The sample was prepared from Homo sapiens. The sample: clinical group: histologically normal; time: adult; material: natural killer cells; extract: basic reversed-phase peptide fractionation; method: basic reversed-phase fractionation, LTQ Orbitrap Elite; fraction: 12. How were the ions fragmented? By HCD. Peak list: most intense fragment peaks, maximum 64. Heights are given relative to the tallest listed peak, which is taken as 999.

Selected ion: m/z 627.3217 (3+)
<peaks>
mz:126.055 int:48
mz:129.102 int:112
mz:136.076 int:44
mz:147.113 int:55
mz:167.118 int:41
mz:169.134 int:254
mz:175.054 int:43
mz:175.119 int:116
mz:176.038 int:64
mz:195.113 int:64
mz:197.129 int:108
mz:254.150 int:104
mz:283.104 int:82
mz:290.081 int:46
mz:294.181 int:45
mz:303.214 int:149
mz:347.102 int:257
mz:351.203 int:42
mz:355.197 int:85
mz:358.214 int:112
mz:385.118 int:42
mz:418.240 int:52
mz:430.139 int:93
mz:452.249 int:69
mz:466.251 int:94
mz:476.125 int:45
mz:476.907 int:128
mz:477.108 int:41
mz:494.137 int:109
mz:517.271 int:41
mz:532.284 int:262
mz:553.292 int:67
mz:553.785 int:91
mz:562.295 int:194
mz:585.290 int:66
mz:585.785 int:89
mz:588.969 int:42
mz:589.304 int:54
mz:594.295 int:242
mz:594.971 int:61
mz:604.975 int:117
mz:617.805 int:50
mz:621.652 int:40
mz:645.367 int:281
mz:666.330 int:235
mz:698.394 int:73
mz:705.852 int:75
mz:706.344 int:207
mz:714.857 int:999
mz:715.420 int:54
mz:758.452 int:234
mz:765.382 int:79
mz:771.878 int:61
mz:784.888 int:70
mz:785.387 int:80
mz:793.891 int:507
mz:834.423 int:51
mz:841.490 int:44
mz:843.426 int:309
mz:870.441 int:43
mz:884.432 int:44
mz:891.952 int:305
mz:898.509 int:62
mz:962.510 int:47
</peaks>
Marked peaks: y1 +R = 175.119; y6 = 715.420; y6^2+ = 358.214; y8^2+ +SE = 466.251; y11^2+ +SSE = 617.805; y12^2+ +P = 666.330; y13^2+ +P = 714.857; y14^2+ +T = 765.382; y15^2+ +G = 793.891; y16^2+ +V = 843.426; y17^2+ +P = 891.952; y17^3+ = 594.971; b2 +PP = 195.113; b3 +V = 294.181; b4 +G = 351.203; b5 +T = 452.249; y6-NH3 = 698.394; y13-H2O^2+ = 705.852; y13-NH3^2+ = 706.344; y15-H2O^2+ = 784.888; y16-H2O^2+ = 834.423; a2 = 167.118; parent-NH3^3+ = 621.652; int. PV-CO = 169.134; int. PV = 197.129; int. PVG = 254.150; int. PVGT = 355.197; y15-H2O^2+ iso1 = 785.387
Best hit: PPVGTPPSSESEPVRTSR, 99%
Elemental formula: C79H130N24O29 | Precursor error: -0.2 ppm | Explained intensity: 55% | Backbone bonds with an ion: 10 of 17 | Measured neutral mass: 1878.943 Da | Order taken from the database: S8-E10, S11-E12, P13-S17